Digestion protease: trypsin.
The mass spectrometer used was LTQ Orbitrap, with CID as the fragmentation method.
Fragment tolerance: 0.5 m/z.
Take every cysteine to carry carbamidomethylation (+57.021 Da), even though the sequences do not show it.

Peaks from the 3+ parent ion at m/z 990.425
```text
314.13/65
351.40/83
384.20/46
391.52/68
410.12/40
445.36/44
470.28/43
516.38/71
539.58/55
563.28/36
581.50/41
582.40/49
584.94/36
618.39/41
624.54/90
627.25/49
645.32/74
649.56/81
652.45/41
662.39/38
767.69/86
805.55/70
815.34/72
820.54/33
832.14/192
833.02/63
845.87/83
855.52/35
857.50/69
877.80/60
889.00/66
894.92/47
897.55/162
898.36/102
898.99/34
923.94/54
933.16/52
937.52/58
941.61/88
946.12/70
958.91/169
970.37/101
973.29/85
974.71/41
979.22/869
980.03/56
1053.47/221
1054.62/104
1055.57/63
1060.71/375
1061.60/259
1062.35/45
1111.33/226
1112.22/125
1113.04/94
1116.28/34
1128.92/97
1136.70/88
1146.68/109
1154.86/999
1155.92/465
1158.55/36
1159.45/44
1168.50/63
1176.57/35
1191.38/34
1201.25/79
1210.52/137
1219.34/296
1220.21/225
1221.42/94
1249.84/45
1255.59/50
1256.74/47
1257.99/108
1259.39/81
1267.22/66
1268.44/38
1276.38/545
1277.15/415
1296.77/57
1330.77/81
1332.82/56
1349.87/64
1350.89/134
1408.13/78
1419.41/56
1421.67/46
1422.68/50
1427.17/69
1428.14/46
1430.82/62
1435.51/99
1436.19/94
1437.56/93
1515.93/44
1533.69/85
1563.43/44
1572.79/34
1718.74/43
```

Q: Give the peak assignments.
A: y3 351.40, y7 857.50, y9 1053.47, y11²⁺ 624.54, y14 1533.69, y14²⁺ 767.69, y15²⁺ 832.14, y16²⁺ 897.55, y17²⁺ 979.22, y18²⁺ 1060.71, y19²⁺ 1111.33, y20²⁺ 1154.86, y21²⁺ 1219.34, y22²⁺ 1276.38, y23²⁺ 1349.87, y25²⁺ 1435.51, b6 662.39, b10 1176.57, b17²⁺ 958.91, y5-H2O 563.28, b10-H2O 1158.55, b10-NH3 1159.45, y17-NH3²⁺ or y17-H2O²⁺ 970.37, y9 M+1 1054.62

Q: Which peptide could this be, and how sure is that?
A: VGDFNESTYYMEGNDGHPVFETEFGK [confident]

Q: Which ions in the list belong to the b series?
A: b6, b10 and b17.

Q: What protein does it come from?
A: Beta-ureidopropionase (ACA1_295740, L8HLD9), residues 214 to 239.

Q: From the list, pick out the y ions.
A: y3, y7, y9, y11, y14, y15, y16, y17, y18, y19, y20, y21, y22, y23 and y25.

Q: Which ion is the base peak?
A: Peak at m/z 1154.86, assigned y20²⁺: the last 20 residues (STYYMEGNDGHPVFETEFGK), charge 2+.